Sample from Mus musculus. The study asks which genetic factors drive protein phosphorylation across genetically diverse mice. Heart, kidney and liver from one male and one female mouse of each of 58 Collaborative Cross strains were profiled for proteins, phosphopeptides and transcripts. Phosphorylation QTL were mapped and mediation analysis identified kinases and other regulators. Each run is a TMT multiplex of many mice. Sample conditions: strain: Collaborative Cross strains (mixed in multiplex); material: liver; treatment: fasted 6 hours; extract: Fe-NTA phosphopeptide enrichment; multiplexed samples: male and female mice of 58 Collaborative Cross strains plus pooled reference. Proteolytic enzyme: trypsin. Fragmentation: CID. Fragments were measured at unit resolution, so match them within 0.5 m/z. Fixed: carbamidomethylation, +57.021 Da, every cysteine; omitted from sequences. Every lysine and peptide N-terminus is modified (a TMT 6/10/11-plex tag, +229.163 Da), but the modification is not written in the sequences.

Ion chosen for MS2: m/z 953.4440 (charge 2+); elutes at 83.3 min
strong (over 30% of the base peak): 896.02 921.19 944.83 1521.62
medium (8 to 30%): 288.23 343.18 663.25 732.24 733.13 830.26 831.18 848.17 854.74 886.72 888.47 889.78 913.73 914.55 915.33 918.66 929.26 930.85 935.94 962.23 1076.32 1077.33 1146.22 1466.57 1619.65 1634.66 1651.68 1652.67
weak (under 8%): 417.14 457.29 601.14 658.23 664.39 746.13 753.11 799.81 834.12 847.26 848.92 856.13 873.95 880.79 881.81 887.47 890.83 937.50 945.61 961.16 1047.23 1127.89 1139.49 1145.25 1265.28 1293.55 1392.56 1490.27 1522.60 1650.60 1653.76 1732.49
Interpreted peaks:
y6-H3PO4: 732.24
b9: 1076.32
y5: 663.25
y2: 288.23
y6-H3PO4 M+1: 733.13
y6: 830.26
b1: 343.18
y7-H3PO4: 847.26
b10-H3PO4: 1145.25
b4: 601.14
b2: 457.29
b5: 658.23
y3: 417.14
Proposed sequence: LNSGGSSEDS(ph)FVEIR
Certainty: firm
Lower-ranked matches: n/a
Molecular formula: C74[13C]4H126N20[15N]O32P | Cleavages seen: 8 of 14 | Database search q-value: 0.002 | Protein: Optineurin (Optn, Q8K3K8) | Protein positions: 178-192 | Measured neutral mass: 1904.873 Da | Residues the ladder does not order: S3-G4, S6-D9, F11-V12, I14-R15